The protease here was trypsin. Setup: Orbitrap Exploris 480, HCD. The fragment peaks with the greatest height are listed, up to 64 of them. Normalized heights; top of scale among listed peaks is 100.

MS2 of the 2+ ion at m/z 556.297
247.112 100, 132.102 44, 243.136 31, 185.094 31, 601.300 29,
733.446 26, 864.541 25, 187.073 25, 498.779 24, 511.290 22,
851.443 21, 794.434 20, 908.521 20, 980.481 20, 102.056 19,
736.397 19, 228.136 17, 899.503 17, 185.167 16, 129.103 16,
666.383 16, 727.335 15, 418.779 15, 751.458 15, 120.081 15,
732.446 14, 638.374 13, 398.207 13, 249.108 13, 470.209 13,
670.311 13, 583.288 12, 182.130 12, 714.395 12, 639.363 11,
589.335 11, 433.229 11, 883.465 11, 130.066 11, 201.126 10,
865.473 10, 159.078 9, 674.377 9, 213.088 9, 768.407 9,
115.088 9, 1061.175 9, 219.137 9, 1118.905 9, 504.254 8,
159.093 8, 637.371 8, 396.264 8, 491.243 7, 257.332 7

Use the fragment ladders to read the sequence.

For the precursor at m/z 556.297 in charge state 2+, the neutral mass is 1110.579 Da.

With water plus a proton (19.018) as the starting point, the y ladder from the C-terminus reads:
y1 132.102: +113.084 = L/I
y ion 504.254: +372.152 = a gap consistent with W + W
y ion 601.300: +97.046 = P
y ion 714.395: +113.095 = L/I
y ion 899.503: +185.108 = a gap consistent with G + K
How far from the last y ion to MH+? 212.08 = a gap consistent with D + P

Series: b; read from: N-terminus; start: a proton (1.007):
b2 213.088: +212.081 = a gap consistent with D + P
b4 398.207: +185.119 = a gap consistent with G + K
b5 511.290: +113.083 = L/I
b7 794.434: +283.144 = a gap consistent with P + W
b8 851.443: +57.009 = G
b9 980.481: +129.038 = E
Beyond the last b ion, up to the whole peptide (MH+, less water): 113.10 = L/I

Between the cleavages of b 794.434 and y 504.254, by the precursor mass: 186.09 = W

These singly charged ions give only part of the sequence: {212.081}{185.119}LPWGEL. Each L may be isoleucine.

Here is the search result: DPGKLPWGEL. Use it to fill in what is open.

Gap 212.081 -> DP (212.080)
Gap 185.119 -> GK (185.116)
Total: 1110.571 Da calculated, 1110.579 Da from the precursor.

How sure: secure, 99%
Explained peaks: 132.10 y1, 243.14 y2-H2O, 185.09 a2, 601.30 y5, 498.78 y9 2+, 511.29 b5, 851.44 b8, 794.43 b7, 980.48 b9, 102.06 immonium E, 899.50 y8, 398.21 b4, 470.21 internal-PWGE, 583.29 y5-H2O, 714.40 y6, 213.09 b2, 504.25 y4, 159.09 immonium W, 396.26 internal-PGKL